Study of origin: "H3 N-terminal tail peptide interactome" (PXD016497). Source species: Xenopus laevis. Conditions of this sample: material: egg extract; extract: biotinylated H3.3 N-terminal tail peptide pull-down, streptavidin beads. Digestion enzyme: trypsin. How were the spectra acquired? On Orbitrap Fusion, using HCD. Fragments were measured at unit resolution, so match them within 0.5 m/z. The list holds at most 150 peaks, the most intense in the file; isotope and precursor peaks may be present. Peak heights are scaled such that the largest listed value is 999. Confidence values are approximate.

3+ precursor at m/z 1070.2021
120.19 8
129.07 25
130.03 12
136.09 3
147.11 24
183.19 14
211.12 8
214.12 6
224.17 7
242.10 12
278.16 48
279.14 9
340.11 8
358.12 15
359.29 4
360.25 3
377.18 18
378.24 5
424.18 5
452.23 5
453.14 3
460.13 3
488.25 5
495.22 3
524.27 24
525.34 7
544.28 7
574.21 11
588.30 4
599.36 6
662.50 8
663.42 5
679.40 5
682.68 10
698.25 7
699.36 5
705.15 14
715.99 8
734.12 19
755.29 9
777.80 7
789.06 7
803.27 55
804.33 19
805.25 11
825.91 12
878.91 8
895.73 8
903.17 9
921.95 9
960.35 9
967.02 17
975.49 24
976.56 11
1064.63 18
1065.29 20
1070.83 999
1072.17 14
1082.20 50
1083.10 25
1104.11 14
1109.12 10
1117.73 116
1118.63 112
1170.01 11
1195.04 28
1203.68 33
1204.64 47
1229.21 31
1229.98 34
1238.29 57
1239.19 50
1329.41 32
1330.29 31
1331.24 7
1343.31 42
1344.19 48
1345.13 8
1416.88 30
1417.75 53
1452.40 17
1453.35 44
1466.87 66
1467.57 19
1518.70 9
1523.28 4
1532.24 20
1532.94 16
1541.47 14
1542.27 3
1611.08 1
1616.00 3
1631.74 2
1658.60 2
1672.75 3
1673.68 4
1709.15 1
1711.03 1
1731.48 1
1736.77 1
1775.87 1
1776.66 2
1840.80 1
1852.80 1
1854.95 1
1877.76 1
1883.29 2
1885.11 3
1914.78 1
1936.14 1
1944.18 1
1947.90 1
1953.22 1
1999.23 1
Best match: MAERAEDFPNLFRQVQTEAPGSPIFVMK
How sure: 99%
Mods: none; Molecular formula: C143H222N38O42S2; Theoretical neutral mass: 3207.5845 Da; Bond coverage: 13 of 27; Source protein: acetyl-CoA carboxylase (LOC108715603, A0A1L8HZX3); Protein positions: 426-453; Protein's organism: Xenopus laevis; Precursor neutral mass: 3207.584 Da; Residues the ladder does not order: M1-R4, A5-D7, F8-R13, Q14-V15, P20-S22, P23-I24
Fragment matches: 147.11: y(1) +K | 278.16: y(2) +M | 377.18: y(3) +V | 524.27: y(4) +F | 734.12: y(6) +PI | 975.49: y(9) +PGS | 588.30: y(11)(2+) +EA | 1631.74: y(15) | 1203.68: y(21)(2+) | 488.25: b(4) | 803.27: b(7) +AED | 903.17: b(15)(2+) | 967.02: b(16)(2+) +Q | 1082.20: b(18)(2+) +TE | 1117.73: b(19)(2+) +A | 1238.29: b(22)(2+) +PGS | 825.91: b(22)(3+) | 1343.31: b(24)(2+) +PI | 1416.88: b(25)(2+) +F | 1532.24: b(27)(2+) +VM | 129.07: y(1)-H2O | 1229.21: b(22)-H2O(2+) | 460.13: a(4) | 1064.63: parent-H2O(3+) | 120.19: imm F | 378.24: y(3)+i | 525.34: y(4)+i | 804.33: b(7)+i | 976.56: y(9)+i